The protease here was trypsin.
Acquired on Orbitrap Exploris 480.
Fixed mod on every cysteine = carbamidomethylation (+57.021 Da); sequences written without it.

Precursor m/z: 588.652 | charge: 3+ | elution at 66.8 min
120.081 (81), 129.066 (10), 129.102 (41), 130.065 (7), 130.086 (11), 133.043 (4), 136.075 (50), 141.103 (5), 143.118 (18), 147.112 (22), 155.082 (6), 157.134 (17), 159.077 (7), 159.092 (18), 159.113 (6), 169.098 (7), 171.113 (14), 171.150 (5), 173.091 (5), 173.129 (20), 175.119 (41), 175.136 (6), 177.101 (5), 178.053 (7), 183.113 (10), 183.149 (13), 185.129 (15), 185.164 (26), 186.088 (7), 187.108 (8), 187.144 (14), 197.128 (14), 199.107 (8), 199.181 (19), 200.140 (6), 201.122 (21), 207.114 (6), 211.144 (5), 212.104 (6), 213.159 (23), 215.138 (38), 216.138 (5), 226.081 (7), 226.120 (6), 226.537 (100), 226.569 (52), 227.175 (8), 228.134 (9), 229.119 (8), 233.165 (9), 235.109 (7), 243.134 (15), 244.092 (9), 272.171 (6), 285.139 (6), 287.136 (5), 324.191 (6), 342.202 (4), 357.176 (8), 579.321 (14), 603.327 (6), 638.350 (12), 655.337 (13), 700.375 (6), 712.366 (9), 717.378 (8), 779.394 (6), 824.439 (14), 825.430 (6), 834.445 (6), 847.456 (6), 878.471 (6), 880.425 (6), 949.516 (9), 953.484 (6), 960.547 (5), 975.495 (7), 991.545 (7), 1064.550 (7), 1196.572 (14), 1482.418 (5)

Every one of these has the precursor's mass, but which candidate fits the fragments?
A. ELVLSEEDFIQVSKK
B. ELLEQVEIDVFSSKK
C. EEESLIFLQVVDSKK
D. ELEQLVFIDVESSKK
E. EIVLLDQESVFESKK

Candidate E, EIVLLDQESVFESKK.

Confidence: 0.99
Fragment annotation: 120.081: immonium F, 129.102: y(1)-H2O, 130.086: y(1)-NH3, 147.112: y(1), 215.138: a(2), 243.134: b(2), 324.191: b(3)-H2O, 342.202: b(3), 357.176: int LDQ, 638.350: y(5), 655.337: y(11)++, 824.439: y(7), 953.484: y(8), 1196.572: y(10)